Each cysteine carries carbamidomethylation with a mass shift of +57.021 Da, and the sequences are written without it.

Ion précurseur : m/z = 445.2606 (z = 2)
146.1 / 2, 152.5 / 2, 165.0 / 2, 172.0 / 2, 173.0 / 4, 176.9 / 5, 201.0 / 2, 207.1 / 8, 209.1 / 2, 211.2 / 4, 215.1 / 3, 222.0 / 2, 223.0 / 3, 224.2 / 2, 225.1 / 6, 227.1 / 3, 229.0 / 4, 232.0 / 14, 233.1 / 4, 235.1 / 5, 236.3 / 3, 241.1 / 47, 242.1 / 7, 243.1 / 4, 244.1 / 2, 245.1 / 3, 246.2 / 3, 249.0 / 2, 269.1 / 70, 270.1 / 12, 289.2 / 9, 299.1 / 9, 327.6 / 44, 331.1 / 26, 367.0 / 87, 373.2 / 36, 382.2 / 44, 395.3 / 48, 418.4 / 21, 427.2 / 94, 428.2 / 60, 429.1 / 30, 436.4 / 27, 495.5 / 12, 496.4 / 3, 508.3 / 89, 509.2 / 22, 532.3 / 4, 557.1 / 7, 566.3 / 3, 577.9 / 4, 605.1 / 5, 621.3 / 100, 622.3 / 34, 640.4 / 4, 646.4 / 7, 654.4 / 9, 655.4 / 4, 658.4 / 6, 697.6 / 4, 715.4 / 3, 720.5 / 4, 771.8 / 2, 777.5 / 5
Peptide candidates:
  (+26.02)-ELLLYGR, 85%
  anything else, 15%
Calculated mass: 888.5069 Da | Share of listed intensity explained: 46% | Protein: Protein transport protein Sec16A (SEC16A, O15027) | Organism: Homo sapiens
What each peak is:
y2-NH3 215.1
y2 232.0
a2 241.1
b2 269.1
b3 382.2
y3 395.3
precursor-H2O++ 436.4
y4 508.3
y4 isotope 509.2
y5 621.3
y5 isotope 622.3
b5-H2O 640.4
b5 658.4
b6 715.4

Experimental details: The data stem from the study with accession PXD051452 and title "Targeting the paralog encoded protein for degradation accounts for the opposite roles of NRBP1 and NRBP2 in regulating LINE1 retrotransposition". Derived from Homo sapiens. The study asks how the paralogous pseudokinases NRBP1 and NRBP2 regulate LINE1 retrotransposition. Endogenous NRBP1/2 was immunoprecipitated from MCF-7 cells with an antibody recognising both proteins and compared with a normal rabbit IgG control, in three replicates, to define the interactome. CHAPS lysis, anti-NRBP1/2 or IgG immunoprecipitation on Protein G Dynabeads, 4–12% Bis-Tris gel, in-gel trypsin digestion; nanoLC C18 on LTQ Orbitrap XL (TOP5) or Orbitrap Elite (TOP25), data-dependent acquisition. Sample details: strain: MCF-7; material: cells; extract: immunoprecipitate, in-gel trypsin digest. Enzymatic digestion was performed using trypsin. Fragment m/z values are accurate only to about 0.5.